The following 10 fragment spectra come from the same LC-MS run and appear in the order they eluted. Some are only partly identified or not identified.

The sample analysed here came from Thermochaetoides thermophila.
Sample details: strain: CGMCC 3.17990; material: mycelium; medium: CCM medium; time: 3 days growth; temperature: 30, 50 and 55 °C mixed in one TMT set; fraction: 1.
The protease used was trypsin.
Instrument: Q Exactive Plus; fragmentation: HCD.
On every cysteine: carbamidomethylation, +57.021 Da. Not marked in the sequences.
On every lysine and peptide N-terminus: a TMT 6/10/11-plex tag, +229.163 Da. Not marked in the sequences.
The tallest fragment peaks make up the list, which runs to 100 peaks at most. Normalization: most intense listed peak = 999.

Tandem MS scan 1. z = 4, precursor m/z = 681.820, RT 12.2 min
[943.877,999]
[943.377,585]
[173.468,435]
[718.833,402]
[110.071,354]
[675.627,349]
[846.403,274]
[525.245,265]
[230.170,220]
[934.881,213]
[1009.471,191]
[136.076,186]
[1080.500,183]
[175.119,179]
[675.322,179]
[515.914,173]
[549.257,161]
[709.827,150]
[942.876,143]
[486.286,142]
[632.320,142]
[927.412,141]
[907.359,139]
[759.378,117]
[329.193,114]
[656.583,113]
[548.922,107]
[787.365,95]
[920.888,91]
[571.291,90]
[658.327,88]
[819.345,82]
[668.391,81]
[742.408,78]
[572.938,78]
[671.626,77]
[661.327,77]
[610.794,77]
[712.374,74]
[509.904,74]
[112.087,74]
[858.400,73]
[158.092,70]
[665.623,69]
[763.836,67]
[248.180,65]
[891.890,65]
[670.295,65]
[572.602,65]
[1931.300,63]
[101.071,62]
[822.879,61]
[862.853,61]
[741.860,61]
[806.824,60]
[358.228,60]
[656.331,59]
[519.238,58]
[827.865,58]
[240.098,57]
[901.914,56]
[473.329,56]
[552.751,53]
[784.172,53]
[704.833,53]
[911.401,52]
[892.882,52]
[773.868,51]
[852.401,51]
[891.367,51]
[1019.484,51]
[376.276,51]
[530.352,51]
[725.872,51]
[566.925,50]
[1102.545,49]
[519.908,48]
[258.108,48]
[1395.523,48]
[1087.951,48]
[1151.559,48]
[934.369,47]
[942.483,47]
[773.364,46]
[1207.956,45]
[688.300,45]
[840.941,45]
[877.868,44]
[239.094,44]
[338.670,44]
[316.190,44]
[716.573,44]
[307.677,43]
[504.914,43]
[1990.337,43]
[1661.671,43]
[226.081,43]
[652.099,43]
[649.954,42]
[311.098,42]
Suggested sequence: QQQQEAQQESHAAYSTSNQPGR + a sodium ion in place of a proton (+21.982 Da) (site open)
Certainty: 0.90
From protein: PSP1 C-terminal domain-containing protein (CTHT_0002170, G0RZ95)
Ions assigned: 101.07 is imm(Q), 110.07 is imm(H), 112.09 is imm(R-NH3), 136.08 is imm(Y), 158.09 is y1-NH3, 175.12 is y1, 230.17 is whole tag, 329.19 is y3, 358.23 is b1, 486.29 is b2, 571.29 is y5, 658.33 is y6, 742.41 is b4, 759.38 is y7, 763.84 is y14++, 787.37 is b11++, 819.35 is y15-NH3++, 822.88 is b12++, 827.87 is y15++, 846.40 is y8, 858.40 is b13++, 891.89 is y16++, 927.41 is y17++, 942.48 is b6, 1009.47 is y9, 1080.50 is y10, 1151.56 is y11

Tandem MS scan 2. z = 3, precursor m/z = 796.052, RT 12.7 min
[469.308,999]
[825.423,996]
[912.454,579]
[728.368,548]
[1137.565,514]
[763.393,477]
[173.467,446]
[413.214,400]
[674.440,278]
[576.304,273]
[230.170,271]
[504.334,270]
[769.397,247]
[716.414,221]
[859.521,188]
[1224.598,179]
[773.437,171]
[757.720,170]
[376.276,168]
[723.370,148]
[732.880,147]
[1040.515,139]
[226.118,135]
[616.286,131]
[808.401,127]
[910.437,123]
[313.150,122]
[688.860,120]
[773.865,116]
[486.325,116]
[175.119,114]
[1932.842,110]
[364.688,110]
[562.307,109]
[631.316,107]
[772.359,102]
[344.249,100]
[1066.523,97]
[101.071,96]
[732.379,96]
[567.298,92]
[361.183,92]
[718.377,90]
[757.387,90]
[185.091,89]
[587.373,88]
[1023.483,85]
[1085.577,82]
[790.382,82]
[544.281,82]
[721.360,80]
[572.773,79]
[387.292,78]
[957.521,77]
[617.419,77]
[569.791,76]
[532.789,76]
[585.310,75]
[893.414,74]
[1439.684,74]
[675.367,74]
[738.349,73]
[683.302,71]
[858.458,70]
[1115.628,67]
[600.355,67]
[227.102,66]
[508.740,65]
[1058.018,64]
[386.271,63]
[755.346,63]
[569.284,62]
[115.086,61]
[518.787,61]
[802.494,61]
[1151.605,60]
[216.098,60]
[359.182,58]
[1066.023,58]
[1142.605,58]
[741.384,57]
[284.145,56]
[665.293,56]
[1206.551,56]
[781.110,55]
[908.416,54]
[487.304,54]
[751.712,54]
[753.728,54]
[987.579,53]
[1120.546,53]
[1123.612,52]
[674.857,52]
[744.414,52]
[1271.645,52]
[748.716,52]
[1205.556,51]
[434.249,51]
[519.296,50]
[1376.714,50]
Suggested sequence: RT[Phospho]PGPESQSPQSPPSGPTNR
Certainty: 0.98
Mods: phosphorylation on T2 | From protein: PH domain-containing protein (CTHT_0009680, G0S0E0)
Ions assigned: 101.07 is imm(Q), 175.12 is y1, 185.09 is int(SP), 216.10 is int(SQ), 226.12 is int(PQ), 227.10 is int(PE), 230.17 is whole tag, 284.15 is b2++, 313.15 is int(QSP), 361.18 is b4++, 364.69 is y7++, 386.27 is b1, 413.21 is y8++, 469.31 is b2-H3PO4, 508.74 is b7-H2O++, 532.79 is b8-H3PO4++, 544.28 is y5, 569.28 is y11++, 572.77 is b8-H2O++, 576.30 is b9-H3PO4++, 616.29 is b9-H2O++, 631.32 is y6, 688.86 is b11-H3PO4++, 721.36 is b4, 728.37 is y7, 732.38 is b12-H3PO4++, 732.88 is b12-H3PO4++ isotope, 763.39 is precursor-H3PO4+++, 772.36 is b12-H2O++, 790.38 is precursor-NH3+++, 808.40 is y8-NH3, 825.42 is y8, 910.44 is y18++, 912.45 is y9, 1023.48 is y10-NH3, 1040.52 is y10, 1120.55 is y11-NH3, 1137.57 is y11, 1151.61 is b9-H3PO4, 1224.60 is y12, 1376.71 is b11-H3PO4, 1439.68 is y14

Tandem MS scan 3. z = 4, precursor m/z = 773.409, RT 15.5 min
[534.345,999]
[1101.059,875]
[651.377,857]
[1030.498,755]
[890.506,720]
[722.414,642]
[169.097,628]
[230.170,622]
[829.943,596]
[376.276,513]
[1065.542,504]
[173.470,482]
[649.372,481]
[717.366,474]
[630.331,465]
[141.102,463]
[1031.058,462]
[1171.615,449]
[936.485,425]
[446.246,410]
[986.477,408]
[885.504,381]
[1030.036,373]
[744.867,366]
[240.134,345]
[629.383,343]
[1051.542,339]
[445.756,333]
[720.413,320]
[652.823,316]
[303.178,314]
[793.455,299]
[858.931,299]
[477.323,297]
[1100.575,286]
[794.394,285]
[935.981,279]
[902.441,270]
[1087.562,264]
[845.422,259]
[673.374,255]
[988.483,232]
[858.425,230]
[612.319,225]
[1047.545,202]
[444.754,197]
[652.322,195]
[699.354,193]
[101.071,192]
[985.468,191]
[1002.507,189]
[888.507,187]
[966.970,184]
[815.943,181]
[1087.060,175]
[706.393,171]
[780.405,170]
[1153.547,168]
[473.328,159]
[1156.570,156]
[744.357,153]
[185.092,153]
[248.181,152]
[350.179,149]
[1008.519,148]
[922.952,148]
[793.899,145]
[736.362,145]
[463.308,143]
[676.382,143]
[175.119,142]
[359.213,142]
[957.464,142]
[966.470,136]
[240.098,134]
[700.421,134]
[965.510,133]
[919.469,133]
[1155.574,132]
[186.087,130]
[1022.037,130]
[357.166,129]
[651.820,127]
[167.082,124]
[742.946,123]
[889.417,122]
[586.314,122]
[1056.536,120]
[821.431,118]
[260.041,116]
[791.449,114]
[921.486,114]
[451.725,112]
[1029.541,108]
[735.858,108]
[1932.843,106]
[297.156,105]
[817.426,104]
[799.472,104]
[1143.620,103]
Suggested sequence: ESPSSQGQPSSKPDTSAAPAAN[Deamidated]GTK picked at isotope +2
Certainty: 0.90
Mods: deamidation on N22 | From protein: Uncharacterized protein (CTHT_0055160, G0SBX7)
Ions assigned: 101.07 is imm(Q), 230.17 is whole tag, 240.13 is int(AAP), 359.21 is b1, 376.28 is y1, 444.75 is y7++, 446.25 is b2, 477.32 is y2, 534.35 is y3, 612.32 is b4-H2O, 629.38 is int(PSSK), 630.33 is b4, 649.37 is y4, 699.35 is b5-H2O, 717.37 is b5, 720.41 is y5, 791.45 is y6, 817.43 is a6, 821.43 is b12-NH3++, 829.94 is b12++, 845.42 is b6, 885.50 is y14-H2O++, 888.51 is y7, 902.44 is b7, 935.98 is b14++, 936.49 is b14++ isotope, 1002.51 is a8, 1030.50 is b8, 1056.54 is b17-H2O++, 1065.54 is b17++, 1100.58 is y10-NH3, 1101.06 is b18++

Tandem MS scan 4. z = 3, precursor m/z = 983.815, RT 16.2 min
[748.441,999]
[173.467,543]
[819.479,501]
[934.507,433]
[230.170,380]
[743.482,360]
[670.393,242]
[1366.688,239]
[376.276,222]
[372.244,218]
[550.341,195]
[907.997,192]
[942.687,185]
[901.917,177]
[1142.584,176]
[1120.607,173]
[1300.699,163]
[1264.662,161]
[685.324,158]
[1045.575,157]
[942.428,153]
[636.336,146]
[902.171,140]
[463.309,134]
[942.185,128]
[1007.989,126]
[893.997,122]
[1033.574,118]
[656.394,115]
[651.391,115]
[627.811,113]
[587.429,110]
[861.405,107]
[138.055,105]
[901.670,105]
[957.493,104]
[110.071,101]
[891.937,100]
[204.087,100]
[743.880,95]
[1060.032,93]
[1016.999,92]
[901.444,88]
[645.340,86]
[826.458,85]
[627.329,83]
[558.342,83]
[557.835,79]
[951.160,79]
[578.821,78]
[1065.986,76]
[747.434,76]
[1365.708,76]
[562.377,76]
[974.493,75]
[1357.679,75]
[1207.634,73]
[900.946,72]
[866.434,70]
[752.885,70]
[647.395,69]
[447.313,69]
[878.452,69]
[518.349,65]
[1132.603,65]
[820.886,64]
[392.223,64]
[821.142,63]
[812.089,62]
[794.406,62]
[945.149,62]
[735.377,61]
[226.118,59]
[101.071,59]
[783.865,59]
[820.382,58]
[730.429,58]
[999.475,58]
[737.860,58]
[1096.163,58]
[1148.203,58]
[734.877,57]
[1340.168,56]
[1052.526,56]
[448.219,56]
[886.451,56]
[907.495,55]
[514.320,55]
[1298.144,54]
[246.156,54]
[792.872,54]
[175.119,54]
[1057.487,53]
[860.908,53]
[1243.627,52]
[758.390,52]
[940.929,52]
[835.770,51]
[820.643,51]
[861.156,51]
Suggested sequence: KSS[Phospho]PSNDDSQTGSSVDAPTSSK
Certainty: 0.85
Other candidates: KS[Phospho]SPSNDDSQTGSSVDAPTSSK (prob. 0.10)
Localization is not certain.
Mods: phosphorylation on S3 | From protein: Putative ADP-ribosylation factor (CTHT_0022370, G0S432)
Ions assigned for the leading candidate: 101.07 is imm(Q), 230.17 is whole tag, 372.24 is b3-H3PO4++, 376.28 is y1, 463.31 is y2, 550.34 is y3, 578.82 is b7-H3PO4++, 587.43 is b1, 627.81 is b7++, 636.34 is b8-H3PO4++, 651.39 is y4, 685.32 is b8++, 730.43 is y5-H2O, 743.48 is b3-H3PO4, 743.88 is b10-H3PO4++, 748.44 is y5, 783.87 is b10-H2O++, 792.87 is b10++, 794.41 is b11-H3PO4++, 819.48 is y6, 866.43 is b13-H3PO4++, 934.51 is y7, 951.16 is precursor-H3PO4+++, 999.48 is b15-H2O++, 1017.00 is b16-H3PO4++, 1033.57 is y8, 1065.99 is b16++, 1120.61 is y9, 1207.63 is y10, 1264.66 is y11, 1365.71 is y12

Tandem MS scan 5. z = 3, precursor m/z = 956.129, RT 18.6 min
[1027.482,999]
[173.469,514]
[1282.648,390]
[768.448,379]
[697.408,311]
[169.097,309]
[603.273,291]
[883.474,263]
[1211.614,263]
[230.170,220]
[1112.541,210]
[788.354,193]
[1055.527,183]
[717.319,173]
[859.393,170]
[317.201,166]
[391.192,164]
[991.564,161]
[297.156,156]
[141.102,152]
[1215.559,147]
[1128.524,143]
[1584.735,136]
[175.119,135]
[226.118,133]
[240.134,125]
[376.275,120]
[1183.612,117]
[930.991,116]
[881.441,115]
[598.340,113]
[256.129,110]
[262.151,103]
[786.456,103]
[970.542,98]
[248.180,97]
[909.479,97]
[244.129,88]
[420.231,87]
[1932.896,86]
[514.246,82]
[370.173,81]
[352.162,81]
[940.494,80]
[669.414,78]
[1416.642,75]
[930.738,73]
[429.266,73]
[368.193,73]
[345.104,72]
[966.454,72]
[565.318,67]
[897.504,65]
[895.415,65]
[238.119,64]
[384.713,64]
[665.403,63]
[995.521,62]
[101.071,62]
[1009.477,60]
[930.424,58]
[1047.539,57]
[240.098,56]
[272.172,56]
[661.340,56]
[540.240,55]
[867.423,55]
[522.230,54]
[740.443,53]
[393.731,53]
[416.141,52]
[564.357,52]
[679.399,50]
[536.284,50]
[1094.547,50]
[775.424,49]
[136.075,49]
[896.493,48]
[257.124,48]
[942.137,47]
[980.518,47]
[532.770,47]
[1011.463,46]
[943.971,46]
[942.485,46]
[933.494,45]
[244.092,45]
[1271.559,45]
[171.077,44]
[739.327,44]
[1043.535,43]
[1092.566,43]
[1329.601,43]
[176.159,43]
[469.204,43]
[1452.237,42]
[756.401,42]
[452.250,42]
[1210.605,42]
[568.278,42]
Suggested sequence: SPPSVAN[Deamidated]GN[Deamidated]GVAPASNSTPAAANPDESR
Certainty: 0.99
Mods: deamidation on N7 and deamidation on N9 | From protein: Uncharacterized protein (CTHT_0005230, G0RY33)
Ions assigned: 141.10 is int(AP-CO), 169.10 is int(AP), 175.12 is y1, 230.17 is whole tag, 238.12 is int(PAS-H2O), 240.13 is int(APA), 244.09 is int(AN[Deamidated]G), 256.13 is int(PAS), 257.12 is int(AAN), 262.15 is y2, 317.20 is b1, 345.10 is int(N[Deamidated]GN[Deamidated]G), 370.17 is int(PASN), 391.19 is y3, 452.25 is int(PPSVA), 514.25 is y10++, 598.34 is b4, 603.27 is y5, 669.41 is a5, 679.40 is b5-H2O, 697.41 is b5, 717.32 is y6, 768.45 is b6, 788.35 is y7, 859.39 is y8, 883.47 is b7, 930.42 is y9, 940.49 is b8, 1009.48 is y10-H2O, 1027.48 is y10, 1055.53 is b9, 1094.55 is b10-H2O, 1112.54 is b10, 1128.52 is y11, 1183.61 is a11, 1211.61 is b11, 1215.56 is y12, 1282.65 is b12, 1329.60 is y13, 1416.64 is y14, 1584.74 is y16

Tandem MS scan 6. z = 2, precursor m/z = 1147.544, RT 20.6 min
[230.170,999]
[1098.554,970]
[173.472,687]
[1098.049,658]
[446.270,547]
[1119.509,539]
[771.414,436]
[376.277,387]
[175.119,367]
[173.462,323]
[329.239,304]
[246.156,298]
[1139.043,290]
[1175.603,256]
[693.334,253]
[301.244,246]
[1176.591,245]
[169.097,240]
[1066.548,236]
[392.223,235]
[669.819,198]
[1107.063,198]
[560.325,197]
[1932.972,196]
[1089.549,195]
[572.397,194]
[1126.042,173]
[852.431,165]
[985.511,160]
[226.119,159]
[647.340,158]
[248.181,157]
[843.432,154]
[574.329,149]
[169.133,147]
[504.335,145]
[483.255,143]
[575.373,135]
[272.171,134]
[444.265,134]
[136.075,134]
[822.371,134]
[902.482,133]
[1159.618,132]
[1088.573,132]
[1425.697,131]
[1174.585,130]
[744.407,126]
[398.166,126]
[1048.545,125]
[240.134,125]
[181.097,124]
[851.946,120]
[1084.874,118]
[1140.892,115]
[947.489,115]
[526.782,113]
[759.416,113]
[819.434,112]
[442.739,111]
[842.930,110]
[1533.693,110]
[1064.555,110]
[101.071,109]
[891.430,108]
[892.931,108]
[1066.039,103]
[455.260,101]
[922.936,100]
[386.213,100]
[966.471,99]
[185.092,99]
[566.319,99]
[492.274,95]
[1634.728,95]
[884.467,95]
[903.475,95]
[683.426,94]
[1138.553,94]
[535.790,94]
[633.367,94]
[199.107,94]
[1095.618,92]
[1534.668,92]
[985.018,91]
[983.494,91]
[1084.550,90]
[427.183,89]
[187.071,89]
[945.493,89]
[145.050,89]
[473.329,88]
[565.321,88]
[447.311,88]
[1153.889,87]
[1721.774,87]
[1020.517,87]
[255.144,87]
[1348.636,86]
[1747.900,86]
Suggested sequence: VN[Deamidated]QSTGQTQPAEEFGNEAR picked at isotope +1
Certainty: 0.90
Mods: deamidation on N2 | From protein: Probable endonuclease LCL3 (CTHT_0013430, G0S1F7)
Ions assigned: 101.07 is imm(Q), 175.12 is y1, 230.17 is whole tag, 246.16 is y2, 301.24 is a1, 329.24 is b1, 444.27 is b2, 693.33 is y6, 822.37 is y7, 945.49 is b7, 1119.51 is y10, 1138.55 is precursor-NH3++, 1174.59 is b9, 1533.69 is y14, 1634.73 is y15, 1721.77 is y16

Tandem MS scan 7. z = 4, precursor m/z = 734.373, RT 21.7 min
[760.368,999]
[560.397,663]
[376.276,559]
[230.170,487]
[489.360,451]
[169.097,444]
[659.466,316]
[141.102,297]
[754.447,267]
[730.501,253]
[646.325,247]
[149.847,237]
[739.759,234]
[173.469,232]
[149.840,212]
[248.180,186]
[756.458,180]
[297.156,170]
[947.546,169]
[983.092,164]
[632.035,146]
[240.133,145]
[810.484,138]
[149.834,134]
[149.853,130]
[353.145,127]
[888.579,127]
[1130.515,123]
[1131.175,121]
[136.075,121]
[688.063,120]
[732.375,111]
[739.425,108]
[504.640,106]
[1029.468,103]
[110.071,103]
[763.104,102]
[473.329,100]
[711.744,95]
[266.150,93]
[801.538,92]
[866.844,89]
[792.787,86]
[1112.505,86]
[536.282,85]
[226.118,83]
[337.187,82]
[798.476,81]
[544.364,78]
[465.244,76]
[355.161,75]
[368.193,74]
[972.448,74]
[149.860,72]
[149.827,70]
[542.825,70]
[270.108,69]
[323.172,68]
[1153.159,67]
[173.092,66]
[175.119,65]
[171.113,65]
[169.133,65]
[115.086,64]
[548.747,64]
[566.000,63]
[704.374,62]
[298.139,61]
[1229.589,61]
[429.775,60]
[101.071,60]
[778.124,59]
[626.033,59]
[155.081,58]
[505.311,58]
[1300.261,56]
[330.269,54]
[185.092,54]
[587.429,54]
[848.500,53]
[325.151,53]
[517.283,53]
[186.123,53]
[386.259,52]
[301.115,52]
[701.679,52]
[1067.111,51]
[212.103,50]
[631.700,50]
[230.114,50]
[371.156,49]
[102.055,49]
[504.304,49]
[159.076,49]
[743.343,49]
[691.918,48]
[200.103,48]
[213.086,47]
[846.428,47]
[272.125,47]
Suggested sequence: AESENPN[Deamidated]GTVNSSASN[Deamidated]GQASAAVAIK
Certainty: 0.75
Other candidates: AESENPN[Deamidated]GTVN[Deamidated]SSASNGQASAAVAIK (prob. 0.10); AESENPN[Deamidated]GTVNSSASNGQASAAVAIK picked at isotope +1 (prob. 0.05)
From protein: O-acyltransferase (CTHT_0069450, G0SHB7)
Ions assigned for the leading candidate: 101.07 is imm(Q), 102.06 is imm(E), 212.10 is int(ASA-H2O), 230.11 is int(ASA), 230.17 is whole tag, 270.11 is int(PN[Deamidated]G), 301.12 is int(N[Deamidated]GQ), 371.16 is int(PN[Deamidated]GT), 376.28 is y1, 489.36 is y2, 517.28 is b3, 560.40 is y3, 646.33 is b4, 659.47 is y4, 730.50 is y5, 732.38 is a5, 743.34 is b5-NH3, 760.37 is b5, 801.54 is y6, 888.58 is y7, 972.45 is b7, 1029.47 is b8, 1112.51 is b9-H2O, 1130.52 is b9, 1229.59 is b10

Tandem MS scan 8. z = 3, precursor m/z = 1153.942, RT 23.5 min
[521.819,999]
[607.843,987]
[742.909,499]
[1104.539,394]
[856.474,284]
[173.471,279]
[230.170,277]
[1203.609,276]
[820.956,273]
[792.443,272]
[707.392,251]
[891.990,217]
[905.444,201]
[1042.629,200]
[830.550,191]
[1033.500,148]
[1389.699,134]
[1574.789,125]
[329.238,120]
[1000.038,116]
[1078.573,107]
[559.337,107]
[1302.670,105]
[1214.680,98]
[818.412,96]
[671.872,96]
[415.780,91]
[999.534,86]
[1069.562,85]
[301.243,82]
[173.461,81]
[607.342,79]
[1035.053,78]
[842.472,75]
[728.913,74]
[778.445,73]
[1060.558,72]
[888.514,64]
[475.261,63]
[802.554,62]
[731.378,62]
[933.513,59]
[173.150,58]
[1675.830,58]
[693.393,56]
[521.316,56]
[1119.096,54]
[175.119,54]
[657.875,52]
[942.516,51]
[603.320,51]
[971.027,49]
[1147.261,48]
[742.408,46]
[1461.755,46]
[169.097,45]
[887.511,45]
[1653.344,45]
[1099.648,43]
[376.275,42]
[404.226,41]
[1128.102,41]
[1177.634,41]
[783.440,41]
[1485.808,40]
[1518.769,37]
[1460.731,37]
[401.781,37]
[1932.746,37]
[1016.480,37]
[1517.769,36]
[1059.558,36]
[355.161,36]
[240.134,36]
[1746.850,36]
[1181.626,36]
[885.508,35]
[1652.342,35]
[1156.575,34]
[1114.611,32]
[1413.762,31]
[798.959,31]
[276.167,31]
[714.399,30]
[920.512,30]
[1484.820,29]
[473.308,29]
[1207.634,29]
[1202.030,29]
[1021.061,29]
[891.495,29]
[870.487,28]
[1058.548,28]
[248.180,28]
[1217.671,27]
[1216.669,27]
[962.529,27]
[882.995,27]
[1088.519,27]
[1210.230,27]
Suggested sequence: GVSITDACIGWETTVEVLEELAAAVRERR
Certainty: 0.75
Ions assigned: 175.12 is y1, 230.17 is whole tag, 521.32 is y9++, 820.96 is y14++, 870.49 is y15++, 962.53 is y17-H2O++, 1033.50 is b8, 1058.55 is y28+++, 1203.61 is b10, 1389.70 is b11

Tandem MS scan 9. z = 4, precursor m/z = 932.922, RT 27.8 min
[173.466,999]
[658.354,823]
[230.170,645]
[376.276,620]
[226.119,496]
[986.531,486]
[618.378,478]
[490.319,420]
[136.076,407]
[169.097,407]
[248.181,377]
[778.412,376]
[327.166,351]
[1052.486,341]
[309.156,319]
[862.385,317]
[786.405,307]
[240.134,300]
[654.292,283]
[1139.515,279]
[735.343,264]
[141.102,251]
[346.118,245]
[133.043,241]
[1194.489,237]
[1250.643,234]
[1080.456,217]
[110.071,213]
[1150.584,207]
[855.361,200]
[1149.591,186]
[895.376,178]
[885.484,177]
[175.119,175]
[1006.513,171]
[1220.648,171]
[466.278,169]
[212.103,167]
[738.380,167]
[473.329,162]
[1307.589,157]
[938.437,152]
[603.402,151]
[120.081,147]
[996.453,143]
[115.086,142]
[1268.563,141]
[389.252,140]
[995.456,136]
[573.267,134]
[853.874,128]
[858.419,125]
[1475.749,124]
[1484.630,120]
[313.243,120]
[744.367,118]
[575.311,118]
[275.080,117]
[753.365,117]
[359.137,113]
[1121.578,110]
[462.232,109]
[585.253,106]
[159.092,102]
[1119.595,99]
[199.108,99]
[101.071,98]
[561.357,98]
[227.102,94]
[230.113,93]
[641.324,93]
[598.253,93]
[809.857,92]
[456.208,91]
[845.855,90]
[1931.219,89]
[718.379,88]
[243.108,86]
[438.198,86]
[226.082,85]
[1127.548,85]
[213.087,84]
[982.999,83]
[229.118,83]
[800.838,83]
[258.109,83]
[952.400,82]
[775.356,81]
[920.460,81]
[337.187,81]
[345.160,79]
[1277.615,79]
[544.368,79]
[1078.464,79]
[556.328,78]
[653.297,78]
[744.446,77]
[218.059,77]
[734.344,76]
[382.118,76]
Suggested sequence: N[Deamidated]DLCCGQNLQNCALIPAASEESGGCCGANK picked at isotope +1
Certainty: 0.55
Other candidates: N[Deamidated]DLCCGQNLQN[Deamidated]CALIPAASEESGGCCGANK (prob. 0.10); NDLCCGQ[Deamidated]NLQN[Deamidated]CALIPAASEESGGCCGANK (prob. 0.05)
Ions assigned for the leading candidate: 101.07 is imm(Q), 133.04 is imm(C(cam)), 230.17 is whole tag, 376.28 is y1, 490.32 is y2, 561.36 is y3, 618.38 is y4, 778.41 is y5, 853.87 is y15-NH3++, 862.39 is y15++, 938.44 is y6, 995.46 is y7, 996.45 is y7 isotope, 1052.49 is y8, 1078.46 is b7, 1139.52 is y9, 1268.56 is y10, 1484.63 is y12

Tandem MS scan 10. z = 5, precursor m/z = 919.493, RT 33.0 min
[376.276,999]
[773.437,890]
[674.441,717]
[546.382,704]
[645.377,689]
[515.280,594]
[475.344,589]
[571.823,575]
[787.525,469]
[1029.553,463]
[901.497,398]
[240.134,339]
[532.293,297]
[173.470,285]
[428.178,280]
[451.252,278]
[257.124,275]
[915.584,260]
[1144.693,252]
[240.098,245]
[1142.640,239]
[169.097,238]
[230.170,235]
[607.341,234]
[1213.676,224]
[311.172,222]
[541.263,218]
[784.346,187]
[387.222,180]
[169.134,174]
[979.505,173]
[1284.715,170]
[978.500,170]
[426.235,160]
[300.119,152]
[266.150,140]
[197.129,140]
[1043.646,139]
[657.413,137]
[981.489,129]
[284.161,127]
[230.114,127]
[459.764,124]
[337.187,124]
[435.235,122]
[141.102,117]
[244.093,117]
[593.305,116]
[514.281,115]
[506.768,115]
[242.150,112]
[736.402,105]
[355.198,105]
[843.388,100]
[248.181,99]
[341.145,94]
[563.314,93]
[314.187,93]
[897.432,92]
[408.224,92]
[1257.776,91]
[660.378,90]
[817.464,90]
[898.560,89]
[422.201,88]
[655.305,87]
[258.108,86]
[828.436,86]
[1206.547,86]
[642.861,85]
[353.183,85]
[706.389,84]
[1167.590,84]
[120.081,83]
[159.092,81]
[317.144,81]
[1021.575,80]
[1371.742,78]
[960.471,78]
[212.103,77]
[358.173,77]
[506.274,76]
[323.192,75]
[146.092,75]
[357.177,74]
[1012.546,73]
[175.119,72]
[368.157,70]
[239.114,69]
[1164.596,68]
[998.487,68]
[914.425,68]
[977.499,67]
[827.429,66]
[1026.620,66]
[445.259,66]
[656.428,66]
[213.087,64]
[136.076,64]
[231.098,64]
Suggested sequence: NTSLQQQLAASSTEQPAAAPVSAAPSDQINELTQQLQAVK picked at isotope +1
Certainty: 0.80
Other candidates: NTSLQQQLAASSTEQPAAAPVSAAPSDQIN[Deamidated]ELTQQLQAVK (prob. 0.05)
The extra dalton could be deamidation or an isotope peak.
From protein: Protein MLP1 homolog (MLP1, G0SA56)
Ions assigned for the leading candidate: 141.10 is int(PA-CO), 169.10 is int(PA), 169.13 is int(PV-CO), 197.13 is int(PV), 212.10 is int(TQ-H2O), 213.09 is int(TE-H2O), 230.11 is int(TQ), 230.17 is whole tag, 231.10 is int(TE), 240.10 is int(EQ-H2O), 240.13 is int(PAA), 242.15 is int(LQ), 244.09 is int(DQ), 257.12 is int(QQ), 258.11 is int(EQ), 266.15 is int(PVS-H2O), 284.16 is int(PVS), 300.12 is int(PSD), 311.17 is int(PAAA), 317.14 is int(AASS), 355.20 is int(APVS), 357.18 is int(DQI), 358.17 is int(TQQ), 376.28 is y1, 408.22 is int(PAAAP), 426.24 is int(PVSAA), 428.18 is int(PSDQ), 445.26 is b2, 475.34 is y2, 514.28 is b3-H2O, 515.28 is b3-H2O isotope, 532.29 is b3, 541.26 is int(PSDQI), 546.38 is y3, 645.38 is b4, 655.31 is int(PSDQIN), 656.43 is y4-H2O, 657.41 is y4-NH3, 674.44 is y4, 773.44 is b5, 787.53 is y5, 898.56 is y6-NH3, 901.50 is b6, 915.58 is y6, 1026.62 is y7-NH3, 1029.55 is b7, 1043.65 is y7, 1142.64 is b8, 1144.69 is y8, 1213.68 is b9, 1257.78 is y9, 1284.72 is b10, 1371.74 is b11